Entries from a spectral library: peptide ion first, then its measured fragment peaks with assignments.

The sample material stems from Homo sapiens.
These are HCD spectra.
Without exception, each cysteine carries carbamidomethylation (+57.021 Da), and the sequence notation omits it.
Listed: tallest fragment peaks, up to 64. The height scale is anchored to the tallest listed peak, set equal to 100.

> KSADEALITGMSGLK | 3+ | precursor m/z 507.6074
129.102 <12> [y1-H2O], 130.086 <1> [y1-NH3], 147.113 <5> [y1], 159.077 <4> [int(SA)], 187.144 <4> [int(IT-CO)]
199.180 <3>, 201.123 <25>, 215.139 <5> [int(IT)], 229.118 <5>, 260.196 <3> [y2]
276.102 <1> [int(GMS)], 294.147 <3>, 301.059 <1>, 316.113 <3> [int(ADE)], 317.218 <6> [y3]
338.178 <1> [y7-H2O 2+], 347.183 <9> [y7 2+], 358.179 <3>, 387.151 <4> [int(ADEA)], 394.721 <2> [y8-H2O 2+]
398.203 <1>, 402.197 <6> [b4], 403.726 <1> [y8 2+], 404.250 <11> [y4], 407.230 <1>
416.214 <1>, 418.211 <2>, 420.995 <1>, 429.198 <1> [int(DEAL)], 456.171 <3>
465.250 <3> [b9 2+], 471.256 <1>, 474.182 <5>, 490.252 <1>, 495.928 <2>
498.740 <4>, 500.234 <3>, 501.600 <4> [precursor-H2O 3+], 513.232 <3> [b5-H2O], 519.259 <4>
529.242 <1>, 531.238 <8> [b5], 535.290 <11> [y5], 547.255 <3>, 570.296 <3>
574.290 <4>, 584.267 <7> [b6-H2O], 587.265 <1>, 592.312 <55> [y6], 602.278 <48> [b6]
621.317 <1>, 670.335 <1>, 675.351 <3> [y7-H2O], 685.320 <4>, 687.366 <6> [a7]
693.358 <100> [y7], 697.350 <9> [b7-H2O], 703.339 <3>, 715.361 <86> [b7], 722.372 <5>
786.369 <14>, 788.431 <4> [y8-H2O], 806.443 <25> [y8], 828.445 <15> [b8]
Confidence in the match: 99%

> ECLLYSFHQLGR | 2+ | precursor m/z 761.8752
110.071 <16> [immonium H], 120.081 <30> [immonium F], 129.066 <15>, 129.102 <38>, 130.086 <7>
136.076 <20> [immonium Y], 147.076 <13>, 147.113 <12>, 157.097 <6>, 159.091 <29>
175.119 <17> [y1], 181.061 <7>, 183.149 <10>, 185.092 <8>, 198.087 <12>
199.071 <7>, 199.181 <7>, 200.139 <6>, 207.113 <6> [int(SF-CO)], 211.144 <7>
232.140 <24> [y2], 234.145 <10>, 235.108 <6> [int(SF)], 262.085 <6> [a2], 272.070 <30> [b2-H2O]
274.121 <9> [int(CL)], 290.080 <52> [b2], 294.144 <8>, 312.156 <23>, 345.223 <11> [y3]
357.157 <8>, 385.153 <40> [b3-H2O], 403.164 <43> [b3], 418.202 <17>, 444.283 <13>
473.285 <15> [y4], 494.299 <5>, 498.236 <10> [b4-H2O], 504.257 <13> [y8 2+], 516.251 <8> [b4]
531.288 <17>, 560.798 <9> [y9 2+], 609.863 <6>, 610.344 <26> [y5], 611.337 <6>
617.341 <8> [y10 2+], 643.874 <12>, 697.352 <6> [y11 2+], 752.871 <18> [precursor-H2O 2+], 757.410 <25> [y6]
812.453 <5>, 844.441 <82> [y7], 875.410 <6>, 941.483 <25>, 989.489 <5> [y8-H2O]
1004.510 <6>, 1007.505 <100> [y8], 1012.522 <9>, 1099.641 <6>, 1100.658 <11>
1120.590 <44> [y9], 1154.626 <10>, 1155.613 <6>, 1233.678 <26> [y10]
Confidence in the match: 99%

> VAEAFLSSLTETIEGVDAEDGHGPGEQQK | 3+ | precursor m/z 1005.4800
110.072 <43> [immonium H], 120.081 <52> [immonium F], 129.102 <23> [y1-H2O], 136.076 <24>, 143.118 <51> [a2]
171.113 <85> [b2], 175.119 <21>, 187.144 <11>, 201.087 <37> [int(AE)], 209.140 <44>
219.113 <21> [int(AF)], 227.103 <24>, 233.164 <11>, 237.134 <39>, 258.144 <13> [y2-NH3]
272.125 <53> [int(AEA)], 288.202 <25>, 300.155 <61> [b3], 314.135 <21>, 325.187 <29>
332.201 <29>, 337.047 <11>, 348.157 <21> [int(EAF)], 350.218 <11>, 371.192 <55> [b4]
391.196 <19>, 417.243 <27>, 419.192 <28> [int(AEAF)], 473.239 <24>, 484.281 <10>
490.266 <21> [a5], 518.260 <32> [b5], 532.275 <38> [y4], 600.347 <11>, 631.340 <24> [b6]
686.344 <34> [y6], 743.367 <100> [y7], 762.342 <22> [y15 2+], 826.859 <27> [y16 2+], 828.380 <44>
845.467 <23>, 883.404 <24> [y17 2+], 934.433 <32>, 937.452 <68> [y9], 998.449 <29> [y19 2+]
1048.972 <55> [y20 2+], 1052.480 <20> [y10], 1055.615 <72>, 1105.514 <23> [y21 2+], 1140.522 <23> [y22-NH3 2+]
1149.038 <41> [y22 2+], 1181.521 <22> [y11], 1183.541 <29> [y23-H2O 2+], 1192.548 <97> [y23 2+], 1249.078 <51> [y24 2+]
1252.546 <44> [y12], 1322.612 <22> [y25 2+], 1359.129 <11>, 1367.585 <66> [y13], 1523.674 <65> [y15]
1652.703 <42> [y16], 1655.773 <12>, 1657.772 <20>, 2241.062 <22>
Confidence in the match: 99%

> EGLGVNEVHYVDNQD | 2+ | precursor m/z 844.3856
101.071 <33> [immonium Q], 110.072 <42> [immonium H], 120.081 <36>, 129.102 <51>, 136.076 <93> [immonium Y]
147.113 <24>, 175.120 <23>, 185.165 <21>, 187.071 <84> [b2], 201.124 <26>
228.134 <20> [int(GLG)], 230.077 <28> [int(DN)], 237.122 <21>, 243.110 <24> [int(NQ)], 244.092 <72> [y2-H2O]
245.076 <55> [y2-NH3], 254.150 <35>, 262.104 <60> [y2], 282.144 <56> [b3-H2O], 300.154 <24> [b3]
339.166 <100> [b4-H2O], 341.109 <27>, 357.177 <46> [b4], 376.146 <21> [y3], 410.241 <66>
428.258 <36>, 438.234 <33> [b5-H2O], 457.120 <22>, 474.146 <21> [y4-NH3], 591.276 <23>
643.280 <26>, 681.321 <29> [b7-H2O], 742.350 <28> [y13-H2O 2+], 754.340 <22>, 799.377 <21>
807.361 <28>, 827.354 <21>, 835.880 <21>, 836.390 <28>, 857.381 <27>
873.332 <20> [y7-NH3], 890.361 <41> [y7], 917.447 <23> [b9-H2O], 935.459 <25> [b9], 971.424 <22> [y8-H2O]
972.415 <32>, 989.431 <28> [y8], 1080.516 <26> [b10-H2O], 1081.505 <26>, 1090.493 <50>
1098.519 <29> [b10], 1099.508 <36>, 1100.491 <25>, 1179.585 <36> [b11-H2O], 1197.594 <46> [b11]
1198.569 <27>, 1215.492 <50> [y10-NH3], 1232.516 <71> [y10], 1294.613 <22> [b12-H2O], 1295.603 <23>
1312.615 <30> [b12], 1388.608 <34> [y12], 1408.653 <22> [b13-H2O], 1426.659 <26> [b13]
Confidence in the match: 99%

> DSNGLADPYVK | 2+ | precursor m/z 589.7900
110.072 <2>, 129.103 <10> [y1-H2O], 130.051 <2>, 130.087 <5> [y1-NH3], 136.076 <3> [immonium Y]
143.119 <6> [int(GL-CO)], 147.114 <7> [y1], 155.082 <2>, 157.062 <2>, 171.113 <5> [int(GL)]
172.073 <4> [int(NG)], 175.072 <8> [a2], 175.120 <4>, 202.083 <4> [int(SN)], 203.067 <6> [b2]
224.068 <2>, 224.104 <2>, 226.120 <2>, 228.172 <2> [y2-H2O], 233.130 <12> [int(PY-CO)]
240.135 <4>, 243.136 <3>, 246.183 <16> [y2], 253.121 <1>, 259.106 <1> [int(SNG)]
261.125 <24> [int(PY)], 268.131 <3>, 269.089 <1>, 271.130 <4>, 281.090 <3>
285.157 <4> [int(NGL)], 287.100 <1>, 299.100 <2> [b3-H2O], 309.157 <5>, 323.174 <5>
327.170 <8>, 329.112 <1>, 337.151 <4>, 356.121 <5> [b4-H2O], 360.194 <16> [int(PYV)]
374.133 <11> [b4], 376.153 <4> [int(DPY)], 378.206 <1>, 406.170 <2>, 409.246 <4> [y3]
424.185 <13>, 442.196 <9>, 446.275 <3>, 447.191 <2> [int(ADPY)], 452.184 <2>
470.193 <2> [b5-NH3], 475.221 <1> [int(DPYV)], 488.288 <1> [y4-H2O], 506.301 <100> [y4], 546.260 <6>
621.327 <4> [y5], 690.347 <4>, 692.366 <24> [y6], 708.380 <2>, 805.449 <4> [y7]
857.738 <1>, 862.471 <6> [y8], 910.433 <5>, 959.487 <3> [y9-NH3]
Confidence in the match: 99%